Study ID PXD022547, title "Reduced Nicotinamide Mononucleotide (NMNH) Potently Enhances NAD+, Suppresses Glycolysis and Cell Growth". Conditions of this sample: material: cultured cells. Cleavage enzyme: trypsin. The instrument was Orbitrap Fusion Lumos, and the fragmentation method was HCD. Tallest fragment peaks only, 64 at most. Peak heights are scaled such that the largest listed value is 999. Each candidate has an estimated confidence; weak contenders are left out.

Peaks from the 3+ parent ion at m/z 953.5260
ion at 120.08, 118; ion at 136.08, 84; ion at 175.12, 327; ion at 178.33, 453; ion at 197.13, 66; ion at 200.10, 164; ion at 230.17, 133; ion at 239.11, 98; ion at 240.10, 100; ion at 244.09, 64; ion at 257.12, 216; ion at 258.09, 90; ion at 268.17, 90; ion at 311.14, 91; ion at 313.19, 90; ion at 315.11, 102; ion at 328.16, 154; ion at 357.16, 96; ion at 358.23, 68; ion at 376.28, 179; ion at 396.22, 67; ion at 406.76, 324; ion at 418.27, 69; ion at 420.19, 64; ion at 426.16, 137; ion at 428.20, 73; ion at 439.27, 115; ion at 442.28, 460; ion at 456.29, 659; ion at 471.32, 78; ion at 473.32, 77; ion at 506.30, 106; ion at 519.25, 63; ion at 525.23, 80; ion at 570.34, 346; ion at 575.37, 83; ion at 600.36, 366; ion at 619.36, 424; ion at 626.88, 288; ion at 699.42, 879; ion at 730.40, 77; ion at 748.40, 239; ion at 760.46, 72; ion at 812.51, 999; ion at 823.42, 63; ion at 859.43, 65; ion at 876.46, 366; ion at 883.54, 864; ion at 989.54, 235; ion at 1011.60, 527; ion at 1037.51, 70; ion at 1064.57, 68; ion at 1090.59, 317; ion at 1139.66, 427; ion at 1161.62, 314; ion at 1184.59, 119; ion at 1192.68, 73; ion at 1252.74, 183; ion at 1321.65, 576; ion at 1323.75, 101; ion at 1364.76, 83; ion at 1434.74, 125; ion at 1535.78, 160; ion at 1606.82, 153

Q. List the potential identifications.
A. (+229.16)-QLEVLAQQIATLC(+57.02)ATLQEYPAIR, probability 99%

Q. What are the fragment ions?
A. immonium Y at 136.08, y1 at 175.12, int. AQ at 200.10, intact tag at 230.17, int. QQ at 257.12, int. LAQ at 313.19, int. AQQ at 328.16, b1 at 358.23, y4-NH3 at 439.27, y4 at 456.29, b2 at 471.32, b3 at 600.36, y5 at 619.36, b4 at 699.42, y6 at 748.40, b5 at 812.51, y7-NH3 at 859.43, y7 at 876.46, b6 at 883.54, y8 at 989.54, b7 at 1011.60, y9 at 1090.59, b8 at 1139.66, y10 at 1161.62, b9 at 1252.74, y11 at 1321.65, y12 at 1434.74, y13 at 1535.78, y14 at 1606.82

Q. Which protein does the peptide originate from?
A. Syntaxin-binding protein 2 (STXBP2, Q15833), residues 168 to 190.

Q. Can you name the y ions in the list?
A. y1, y4, y5, y6, y7, y8, y9, y10, y11, y12, y13 and y14.

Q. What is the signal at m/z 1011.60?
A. m/z 1011.60 is identified as b7, representing the first 7 residues (QLEVLAQ), charge 1+.